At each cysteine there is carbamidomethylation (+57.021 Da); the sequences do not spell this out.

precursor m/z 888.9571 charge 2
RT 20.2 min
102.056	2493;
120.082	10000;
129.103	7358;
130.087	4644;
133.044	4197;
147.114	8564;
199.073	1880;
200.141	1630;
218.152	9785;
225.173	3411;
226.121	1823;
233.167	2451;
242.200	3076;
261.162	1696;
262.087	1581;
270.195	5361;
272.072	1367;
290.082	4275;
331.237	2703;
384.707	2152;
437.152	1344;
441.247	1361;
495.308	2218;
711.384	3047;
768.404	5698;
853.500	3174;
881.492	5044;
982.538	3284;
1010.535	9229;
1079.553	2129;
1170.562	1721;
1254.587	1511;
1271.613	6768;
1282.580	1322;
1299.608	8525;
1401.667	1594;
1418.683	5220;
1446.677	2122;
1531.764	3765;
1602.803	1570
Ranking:
1) RIPQSEGLECEFLAK (very high, 99%)
Calculated mass: 1775.8876 Da
Precursor error: +6.8 ppm
Explained intensity: 91%
Specificity: one end was not made by the enzyme
Fragment ions:
102.06 → E immonium
120.08 → F immonium
129.10 → y1-H2O
130.09 → y1-NH3
133.04 → C(cam) immonium
147.11 → y1
200.14 → y2-H2O
218.15 → y2
226.12 → int(PQ)
233.17 → int(FL-CO)
242.20 → a2
261.16 → int(FL)
262.09 → int(EC-CO)
270.20 → b2
272.07 → int(EC-H2O)
290.08 → int(EC)
331.24 → y3
384.71 → b7^2
437.15 → int(CEF)
441.25 → b8^2
495.31 → b4
711.38 → b6
768.40 → b7
853.50 → a8
881.49 → b8
982.54 → a9
1010.54 → b9
1170.56 → b10
1271.61 → a11
1282.58 → b11-NH3
1299.61 → b11
1418.68 → a12
1446.68 → b12
1602.80 → y14-H2O

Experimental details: The study covers Rattus norvegicus and Clonorchis sinensis. Experimental condition: time: adult stage. The proteins were cleaved with trypsin. These spectra were measured on LTQ Orbitrap Elite.